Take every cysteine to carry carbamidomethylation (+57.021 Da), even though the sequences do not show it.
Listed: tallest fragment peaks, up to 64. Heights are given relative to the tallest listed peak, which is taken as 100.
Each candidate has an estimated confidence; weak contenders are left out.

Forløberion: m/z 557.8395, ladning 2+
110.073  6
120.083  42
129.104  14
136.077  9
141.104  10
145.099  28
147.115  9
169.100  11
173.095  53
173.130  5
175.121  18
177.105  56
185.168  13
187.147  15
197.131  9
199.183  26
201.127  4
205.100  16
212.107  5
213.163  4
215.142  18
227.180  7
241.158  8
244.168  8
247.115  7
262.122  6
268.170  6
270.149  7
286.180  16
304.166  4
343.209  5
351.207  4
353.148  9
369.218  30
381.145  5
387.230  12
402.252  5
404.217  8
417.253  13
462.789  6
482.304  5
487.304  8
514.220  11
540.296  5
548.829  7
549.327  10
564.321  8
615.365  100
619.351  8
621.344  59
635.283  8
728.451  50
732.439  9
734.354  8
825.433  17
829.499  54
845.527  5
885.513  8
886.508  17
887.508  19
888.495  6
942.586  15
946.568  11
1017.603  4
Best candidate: TALTIGAVNVR (confidence 99%)
Modifications: none | Molecular formula: C48H87N15O15 | Theoretical neutral mass: 1113.6506 Da | Share of listed intensity explained: 47% | Protein: DNA alkylation repair protein (CKN69_03290, A0A7Z8D0W5) | Species: Carnobacterium divergens | Neutral mass: 1113.664 Da | Order taken from the database: T1-A2, G6-A7, V8-V10
Annotated peaks: a2 at 145.099, b2 at 173.095, y1 at 175.121, int. LT-CO at 187.147, int. LT-H2O at 197.131, int. LT at 215.142, b3-H2O at 268.170, b3 at 286.180, b4-H2O at 369.218, b4 at 387.230, y9-H2O++ at 462.789, b5-H2O at 482.304, y4 at 487.304, prec-H2O++ at 548.829, prec-NH3++ at 549.327, y6 at 615.365, y7 at 728.451, y8 at 829.499, y9 at 942.586

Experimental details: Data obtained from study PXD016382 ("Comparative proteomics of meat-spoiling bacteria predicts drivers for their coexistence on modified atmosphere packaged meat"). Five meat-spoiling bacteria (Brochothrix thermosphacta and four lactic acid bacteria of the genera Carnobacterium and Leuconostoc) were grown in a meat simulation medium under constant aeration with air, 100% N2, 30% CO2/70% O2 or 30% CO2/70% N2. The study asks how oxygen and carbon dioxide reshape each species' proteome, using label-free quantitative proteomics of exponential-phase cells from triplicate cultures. Sample conditions: material: bacterial cells; medium: meat simulation medium; time: exponential growth phase. The protein sample was treated with trypsin for digestion. These are HCD spectra acquired on Q Exactive HF-X.